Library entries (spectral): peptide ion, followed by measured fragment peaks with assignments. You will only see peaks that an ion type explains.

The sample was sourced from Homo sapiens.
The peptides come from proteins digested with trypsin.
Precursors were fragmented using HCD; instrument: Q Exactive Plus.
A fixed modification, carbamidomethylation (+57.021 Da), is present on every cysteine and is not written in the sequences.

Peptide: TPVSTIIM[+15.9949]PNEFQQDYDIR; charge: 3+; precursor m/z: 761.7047
169.134  14% [int. PV-CO];
171.113  20% [a2];
175.119  47% [y1];
184.108  15% [int. PN-CO];
197.129  20% [int. PV];
199.108  19% [b2];
212.103  41% [int. PN];
215.140  11% [int. TI];
244.092  14% [int. NE];
261.127  11% [int. IM[+15.9949]];
288.203  100% [y2];
298.176  14% [b3];
341.146  38% [int. PNE];
468.245  16% [b5-H2O];
566.294  25% [y4];
581.330  21% [b6-H2O];
599.341  29% [b6];
681.320  30% [y5];
712.427  32% [b7];
712.823  11% [y11 2+];
792.352  11% [y6-NH3];
809.378  47% [y6];
841.456  17% [b8-H2O];
859.457  32% [b8];
920.415  21% [y7-NH3];
937.440  48% [y7];
1084.507  42% [y8];
1213.555  18% [y9];
1424.649  24% [y11]
Reliability: confident, 99%

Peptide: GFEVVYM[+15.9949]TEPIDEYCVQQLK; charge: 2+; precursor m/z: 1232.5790
229.118  8% [int. EV];
260.197  6% [y2];
311.106  13% [int. YM[+15.9949]];
334.140  64% [b3];
370.248  4% [y3-H2O];
371.228  5% [y3-NH3];
376.187  4% [int. FEV];
378.133  4% [int. M[+15.9949]TE];
388.255  7% [y3];
405.214  12% [a4];
410.175  5% [int. VYM[+15.9949]];
415.197  4% [b4-H2O];
433.208  55% [b4];
498.306  5% [y4-H2O];
499.288  7% [y4-NH3];
504.283  11% [a5];
516.314  16% [y4];
532.278  20% [b5];
541.196  7% [int. YM[+15.9949]TE];
615.385  10% [y5];
695.339  10% [b6];
775.414  16% [y6];
842.374  5% [b7];
925.417  5% [b8-H2O];
938.477  11% [y7];
1054.452  5% [b9-H2O];
1067.520  15% [y8];
1182.547  19% [y9];
1375.664  6% [y11-NH3];
1392.685  100% [y11];
1503.709  4% [y12-H2O];
1521.729  17% [y12];
1622.777  30% [y13];
1705.811  11% [y14-CH4SO];
1769.811  15% [y14];
1868.884  15% [y15-CH4SO];
1932.881  20% [y15];
1933.873  25% [y15 iso1];
1967.940  4% [y16-CH4SO]
Reliability: confident, 99%